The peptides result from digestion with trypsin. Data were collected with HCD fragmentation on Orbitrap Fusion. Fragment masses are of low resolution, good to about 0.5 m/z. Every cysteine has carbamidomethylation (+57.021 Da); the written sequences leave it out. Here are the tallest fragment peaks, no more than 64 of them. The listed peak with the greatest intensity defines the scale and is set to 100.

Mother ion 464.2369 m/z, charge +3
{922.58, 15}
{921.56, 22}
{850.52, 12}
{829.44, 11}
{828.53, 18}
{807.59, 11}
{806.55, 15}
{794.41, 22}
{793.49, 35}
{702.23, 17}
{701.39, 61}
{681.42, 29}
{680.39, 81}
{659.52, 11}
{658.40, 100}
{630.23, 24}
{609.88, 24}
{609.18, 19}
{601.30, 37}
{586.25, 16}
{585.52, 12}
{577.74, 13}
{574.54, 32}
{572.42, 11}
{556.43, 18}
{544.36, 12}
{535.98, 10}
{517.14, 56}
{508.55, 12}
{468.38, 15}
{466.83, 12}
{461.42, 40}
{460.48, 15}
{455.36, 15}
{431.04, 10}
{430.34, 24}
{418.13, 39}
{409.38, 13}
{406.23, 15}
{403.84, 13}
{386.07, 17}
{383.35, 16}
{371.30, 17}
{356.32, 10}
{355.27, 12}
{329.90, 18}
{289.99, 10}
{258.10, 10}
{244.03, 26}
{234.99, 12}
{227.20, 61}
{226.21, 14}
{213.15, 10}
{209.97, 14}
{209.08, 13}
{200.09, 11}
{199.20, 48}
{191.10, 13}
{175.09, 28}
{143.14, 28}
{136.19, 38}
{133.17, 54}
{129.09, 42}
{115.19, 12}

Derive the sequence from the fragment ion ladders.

For the precursor at m/z 464.2369 in charge state 3+, the neutral mass is 1389.689 Da.

We read the y series from the C-terminus, starting from water plus a proton (19.018):
y1 175.09: +156.07 = R
y2 289.99: +114.90 = D
y3 418.13: +128.14 = K/Q
y4 517.14: +99.01 = V
y5 680.39: +163.25 = Y
y6 793.49: +113.10 = L/I
y7 921.56: +128.07 = K/Q
Remaining mass between the last y ion and MH+: 469.14 = a stretch that the mass alone does not identify

Combined: <gap 469.14>(K/Q)LYV(K/Q)DR. These steps give only the mass of each gap. L is written for L/I.

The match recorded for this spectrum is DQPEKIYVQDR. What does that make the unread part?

469.14 = DQPE (calculated 469.181)
Calculated mass 1389.689 Da; observed 1389.689 Da.

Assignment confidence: 99%
Annotated peaks: 136.19 is imm(Y) | 175.09 is y1 | 244.03 is b2 | 289.99 is y2 | 418.13 is y3 | 461.42 is y7^2+ | 517.14 is y4 | 574.54 is y9^2+ | 680.39 is y5 | 681.42 is y5 isotope | 793.49 is y6 | 794.41 is y6 isotope | 921.56 is y7 | 922.58 is y7 isotope